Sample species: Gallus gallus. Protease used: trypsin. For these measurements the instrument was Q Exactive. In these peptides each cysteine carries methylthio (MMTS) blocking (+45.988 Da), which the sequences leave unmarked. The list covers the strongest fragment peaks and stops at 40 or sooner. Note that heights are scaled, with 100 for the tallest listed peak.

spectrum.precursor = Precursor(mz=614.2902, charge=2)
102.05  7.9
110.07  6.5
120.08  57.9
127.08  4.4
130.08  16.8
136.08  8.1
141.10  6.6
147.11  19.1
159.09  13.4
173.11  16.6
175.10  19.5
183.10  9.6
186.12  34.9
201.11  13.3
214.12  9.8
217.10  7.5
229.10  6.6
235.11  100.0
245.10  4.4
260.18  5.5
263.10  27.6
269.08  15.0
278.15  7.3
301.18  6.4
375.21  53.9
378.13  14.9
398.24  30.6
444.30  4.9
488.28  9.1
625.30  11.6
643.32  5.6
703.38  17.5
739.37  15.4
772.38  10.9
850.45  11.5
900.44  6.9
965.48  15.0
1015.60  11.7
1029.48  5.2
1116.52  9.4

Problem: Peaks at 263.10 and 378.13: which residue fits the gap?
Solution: The difference is 115.03, which corresponds to aspartate (D), residue mass 115.03.

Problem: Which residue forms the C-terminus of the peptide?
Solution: The residue is lysine (K).

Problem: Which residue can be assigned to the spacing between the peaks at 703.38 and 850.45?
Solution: Gap 147.07: phenylalanine (F), residue mass 147.07.

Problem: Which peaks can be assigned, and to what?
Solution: 147.11 [y1 +K], 278.15 [y2 +M], 375.21 [y3 +P], 703.38 [y6 +SQL], 850.45 [y7 +F], 965.48 [y8 +D], 263.10 [b2 +DF], 378.13 [b3 +D], 235.11 [a2], 120.08 [Imm-F]

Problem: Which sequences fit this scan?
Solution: DFDFSQLPMK (prob. 0.99)

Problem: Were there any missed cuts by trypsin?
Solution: The peptide contains none.

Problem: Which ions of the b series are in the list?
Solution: b2 and b3.

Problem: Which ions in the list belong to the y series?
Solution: y1, y2, y3, y6, y7 and y8.